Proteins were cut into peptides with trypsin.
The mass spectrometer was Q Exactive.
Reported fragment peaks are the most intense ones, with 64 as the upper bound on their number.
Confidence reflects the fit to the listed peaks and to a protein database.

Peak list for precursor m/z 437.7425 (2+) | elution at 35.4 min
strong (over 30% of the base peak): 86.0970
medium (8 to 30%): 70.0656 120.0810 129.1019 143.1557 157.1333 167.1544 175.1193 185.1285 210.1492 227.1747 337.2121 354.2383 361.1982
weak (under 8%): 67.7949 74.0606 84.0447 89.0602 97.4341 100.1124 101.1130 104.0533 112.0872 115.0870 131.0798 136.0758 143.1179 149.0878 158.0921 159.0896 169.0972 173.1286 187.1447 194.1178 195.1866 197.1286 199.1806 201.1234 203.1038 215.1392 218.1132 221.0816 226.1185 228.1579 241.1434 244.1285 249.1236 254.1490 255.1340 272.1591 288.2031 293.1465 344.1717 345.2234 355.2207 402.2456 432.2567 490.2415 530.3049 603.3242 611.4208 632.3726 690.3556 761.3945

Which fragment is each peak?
{"imm(E-H2O)": 84.0447, "imm(L/I)": 86.0970, "imm(R-NH3)": 112.0872, "a2": 157.1333, "y1-NH3": 158.0921, "imm(W)": 159.0896, "internal-SL-CO": 173.1286, "y1": 175.1193, "b2": 185.1285, "internal-SL": 201.1234, "b3-H2O": 254.1490, "b3": 272.1591, "y2-NH3": 344.1717, "y2": 361.1982, "y3": 490.2415, "y4": 603.3242, "y5": 690.3556, "y6": 761.3945}

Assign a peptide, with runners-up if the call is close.
IASLEWR
P(correct): 99%
Runners-up: -

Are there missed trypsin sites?
No missed cleavages.

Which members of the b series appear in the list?
b2 and b3.

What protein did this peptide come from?
Uncharacterized protein (LOC112290493, A9TG04, Physcomitrium patens), residues 229 to 235.